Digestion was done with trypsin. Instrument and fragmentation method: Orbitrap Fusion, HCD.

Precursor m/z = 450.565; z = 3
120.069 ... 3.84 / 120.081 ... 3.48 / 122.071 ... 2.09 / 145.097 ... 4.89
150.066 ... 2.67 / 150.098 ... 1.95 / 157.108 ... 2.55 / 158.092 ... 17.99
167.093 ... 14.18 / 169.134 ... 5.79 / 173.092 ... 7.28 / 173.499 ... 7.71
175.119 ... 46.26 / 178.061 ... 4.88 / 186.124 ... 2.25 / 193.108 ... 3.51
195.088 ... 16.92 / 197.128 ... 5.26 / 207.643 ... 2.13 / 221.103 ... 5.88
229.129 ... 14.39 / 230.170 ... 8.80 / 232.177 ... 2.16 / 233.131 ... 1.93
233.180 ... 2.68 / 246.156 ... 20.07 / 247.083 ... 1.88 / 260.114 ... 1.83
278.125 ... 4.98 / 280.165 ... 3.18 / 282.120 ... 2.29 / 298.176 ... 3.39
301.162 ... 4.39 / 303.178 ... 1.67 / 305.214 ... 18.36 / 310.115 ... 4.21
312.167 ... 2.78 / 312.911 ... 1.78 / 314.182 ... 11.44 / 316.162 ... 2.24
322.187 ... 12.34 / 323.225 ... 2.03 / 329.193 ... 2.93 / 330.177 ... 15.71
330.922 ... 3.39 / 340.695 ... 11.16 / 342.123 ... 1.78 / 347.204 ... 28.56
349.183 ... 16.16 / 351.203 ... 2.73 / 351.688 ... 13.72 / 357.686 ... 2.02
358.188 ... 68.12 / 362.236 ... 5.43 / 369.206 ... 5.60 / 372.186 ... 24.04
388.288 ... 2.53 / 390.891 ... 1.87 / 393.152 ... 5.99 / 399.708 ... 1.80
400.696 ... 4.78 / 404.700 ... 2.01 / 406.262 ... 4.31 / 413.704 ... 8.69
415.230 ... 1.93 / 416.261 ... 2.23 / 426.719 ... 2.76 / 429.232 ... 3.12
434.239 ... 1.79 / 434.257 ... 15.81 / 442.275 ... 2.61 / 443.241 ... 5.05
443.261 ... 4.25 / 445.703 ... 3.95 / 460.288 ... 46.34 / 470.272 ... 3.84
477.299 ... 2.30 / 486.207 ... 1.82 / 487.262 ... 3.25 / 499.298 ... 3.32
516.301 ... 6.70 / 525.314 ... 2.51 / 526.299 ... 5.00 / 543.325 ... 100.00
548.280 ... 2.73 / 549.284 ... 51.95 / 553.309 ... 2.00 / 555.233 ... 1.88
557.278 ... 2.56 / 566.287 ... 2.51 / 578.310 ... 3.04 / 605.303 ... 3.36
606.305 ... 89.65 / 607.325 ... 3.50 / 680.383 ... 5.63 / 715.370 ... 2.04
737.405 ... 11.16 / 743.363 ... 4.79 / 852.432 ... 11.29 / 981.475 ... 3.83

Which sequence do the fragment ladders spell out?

The neutral mass is 1348.673 Da for the 3+ precursor at m/z 450.565.

y series from the C-terminal end, starting value H2O + H+ (19.018):
y1 175.119: +156.101 = R
y2 246.156: +71.037 = A
y3 347.204: +101.048 = T
y4 460.288: +113.084 = L/I
y5 607.325: +147.037 = M(+15.99)
From the last y ion up to MH+: 742.36 = an unread stretch

b ions, from the N-terminus, starting at a proton (1.007):
b1 434.257: +433.250 = E with the terminal +304.21
b2 549.284: +115.027 = D
b3 606.305: +57.021 = G
b4 743.363: +137.058 = H

Peptide match (tmtpro)-EDGHM(ox)ITAR; calc. mass 1348.673 Da. The masses do not tell L from I, so that choice is not read from the ladders.

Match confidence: 0.99
Fragment ions:
175.119  y_1
246.156  y_2
347.204  y_3
460.288  y_4
607.325  y_5
434.257  b_1
549.284  b_2
606.305  b_3
743.363  b_4
372.186  b_4^2+
445.703  b_5^2+
157.108  y_1-H2O
158.092  y_1-NH3
229.129  y_2-NH3
329.193  y_3-H2O
330.177  y_3-NH3
442.275  y_4-H2O
443.261  y_4-NH3
543.325  y_5-CH4SO
680.383  y_6-CH4SO
737.405  y_7-CH4SO
852.432  y_8-CH4SO
406.262  a_1
578.310  a_3
715.370  a_4
429.232  parent-CH4SO^3+
145.097  TA-CO internal
167.093  GH-CO internal
173.092  TA internal
195.088  GH internal
310.115  DGH internal
342.123  GHM(ox) internal
305.214  cleaved tag